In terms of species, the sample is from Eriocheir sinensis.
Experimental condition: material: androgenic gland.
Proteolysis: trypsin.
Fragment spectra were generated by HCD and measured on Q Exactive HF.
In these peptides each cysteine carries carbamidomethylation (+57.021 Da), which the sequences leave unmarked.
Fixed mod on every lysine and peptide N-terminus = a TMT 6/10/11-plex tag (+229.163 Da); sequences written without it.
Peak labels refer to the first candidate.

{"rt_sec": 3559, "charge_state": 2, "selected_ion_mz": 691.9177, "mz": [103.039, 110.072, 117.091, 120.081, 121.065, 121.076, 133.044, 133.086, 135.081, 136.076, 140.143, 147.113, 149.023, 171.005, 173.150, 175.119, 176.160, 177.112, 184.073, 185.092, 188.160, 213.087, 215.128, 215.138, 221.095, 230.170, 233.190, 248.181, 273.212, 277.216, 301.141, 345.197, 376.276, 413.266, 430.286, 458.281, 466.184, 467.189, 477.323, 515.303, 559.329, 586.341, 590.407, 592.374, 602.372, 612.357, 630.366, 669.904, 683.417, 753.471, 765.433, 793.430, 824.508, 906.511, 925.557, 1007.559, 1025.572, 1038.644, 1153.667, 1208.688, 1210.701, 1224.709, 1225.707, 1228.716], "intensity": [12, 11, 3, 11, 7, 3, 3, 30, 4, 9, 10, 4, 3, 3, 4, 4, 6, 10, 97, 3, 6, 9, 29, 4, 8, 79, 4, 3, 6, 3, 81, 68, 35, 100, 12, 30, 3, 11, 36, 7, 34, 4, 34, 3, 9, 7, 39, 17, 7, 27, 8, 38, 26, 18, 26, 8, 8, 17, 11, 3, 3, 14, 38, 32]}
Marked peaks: 136.076 is Imm-Y, 230.170 is whole tag, 345.197 is b1, 376.276 is y1, 430.286 is a2, 458.281 is b2, 477.323 is y2, 559.329 is b3, 590.407 is y3, 602.372 is a4, 612.357 is b4-H2O, 630.366 is b4, 753.471 is y4, 765.433 is a5, 793.430 is b5, 824.508 is y5, 906.511 is b6, 925.557 is y6, 1007.559 is b7, 1038.644 is y7
Candidate sequences: {"DLTAYLTK": "98%"}
Elemental formula: C58[13C]8H109N11[15N]2O18
Calculated mass: 1381.8223 Da
Precursor error: -1.0 ppm
Cleavages seen: 7 of 7
Protein match: Skeletal muscle actin 1 (ActSK1, A0A0B5J9E4)
Position in protein: 185-192
Residues the ladder does not order: none